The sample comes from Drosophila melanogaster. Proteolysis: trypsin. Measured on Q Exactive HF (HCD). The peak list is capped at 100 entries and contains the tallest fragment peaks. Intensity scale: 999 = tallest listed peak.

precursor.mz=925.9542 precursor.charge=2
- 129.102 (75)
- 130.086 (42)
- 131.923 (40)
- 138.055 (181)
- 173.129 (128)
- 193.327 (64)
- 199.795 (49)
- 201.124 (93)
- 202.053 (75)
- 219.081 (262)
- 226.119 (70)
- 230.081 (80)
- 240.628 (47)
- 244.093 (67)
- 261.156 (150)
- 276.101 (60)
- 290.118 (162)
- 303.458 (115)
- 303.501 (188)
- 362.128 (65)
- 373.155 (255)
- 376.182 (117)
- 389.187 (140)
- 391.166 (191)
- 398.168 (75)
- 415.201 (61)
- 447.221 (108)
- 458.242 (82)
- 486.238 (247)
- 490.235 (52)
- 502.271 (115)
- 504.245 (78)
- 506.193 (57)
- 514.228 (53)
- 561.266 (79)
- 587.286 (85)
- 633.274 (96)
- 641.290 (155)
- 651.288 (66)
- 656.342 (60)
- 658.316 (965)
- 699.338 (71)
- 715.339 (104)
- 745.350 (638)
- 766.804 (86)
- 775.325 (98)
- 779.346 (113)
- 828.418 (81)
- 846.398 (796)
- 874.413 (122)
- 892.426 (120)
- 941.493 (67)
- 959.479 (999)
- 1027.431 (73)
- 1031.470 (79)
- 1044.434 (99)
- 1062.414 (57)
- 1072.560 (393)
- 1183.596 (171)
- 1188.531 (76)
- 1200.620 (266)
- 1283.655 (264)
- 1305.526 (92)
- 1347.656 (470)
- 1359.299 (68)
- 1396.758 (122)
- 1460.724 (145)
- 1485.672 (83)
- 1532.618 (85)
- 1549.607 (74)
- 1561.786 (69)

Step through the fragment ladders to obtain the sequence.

In neutral form, the 2+ precursor at m/z 925.9542 has a mass of 1849.894 Da.

Reading from the C-terminal end, the y series starts at water plus a proton (19.018):
y2 261.156: +242.138 = tentatively E + L/I, or K + N, order unknown
y3 376.182: +115.026 = D
y4 447.221: +71.039 = A
y5 561.266: +114.045 = N
y6 658.316: +97.050 = P
y7 745.350: +87.034 = S
y8 846.398: +101.048 = T
y9 959.479: +113.081 = L/I
y10 1072.560: +113.081 = L/I
y11 1200.620: +128.060 = Q
y12 1347.656: +147.036 = M(+15.99)
y13 1460.724: +113.068 = L/I
y14 1561.786: +101.062 = T
What is left from the last y ion to MH+: 289.12 = residues not identified by this step

From the N-terminus, the b series, with one proton (1.007) as its origin:
b2 219.081: +218.074 = tentatively A + M(+15.99), or M + S, order unknown
b3 290.118: +71.037 = A
b4 391.166: +101.048 = T
b5 504.245: +113.079 = L/I
b6 651.288: +147.043 = M(+15.99)
b7 779.346: +128.058 = Q
b8 892.426: +113.080 = L/I

These singly charged ions give only part of the sequence: [218.074 Da]ATLM(ox)QLLTSPNAD[242.138 Da]. Mass does not tell L from I, so L stands for either.

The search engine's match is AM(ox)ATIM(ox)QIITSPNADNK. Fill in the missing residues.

218.074: AM(ox), 218.073 by calculation
242.138: NK, 242.138 by calculation
Peptide mass: 1849.891 Da (calculated).

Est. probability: 99%
Peaks accounted for: y9 959.479 | y6 658.316 | y8 846.398 | y7 745.350 | y12 1347.656 | y10 1072.560 | y11 1200.620 | y12-CH4SO 1283.655 | b2 219.081 | b4-H2O 373.155 | b5-H2O 486.238 | b4 391.166 | y11-NH3 1183.596 | b3 290.118 | y6-NH3 641.290 | y2 261.156 | y13 1460.724 | int(IM(ox)Q) 389.187 | b8-H2O 874.413 | b8 892.426 | y3 376.182 | int(IM(ox)QI) 502.271 | b7 779.346 | y4 447.221 | b6-H2O 633.274 | b6-CH4SO 587.286 | y5 561.266 | b5 504.245 | y1-H2O 129.102 | int(PNAD) 398.168 | b3-CH4SO 226.119 | y14 1561.786 | b6 651.288 | int(M(ox)Q) 276.101 | int(TIM(ox)Q) 490.235 | y1-NH3 130.086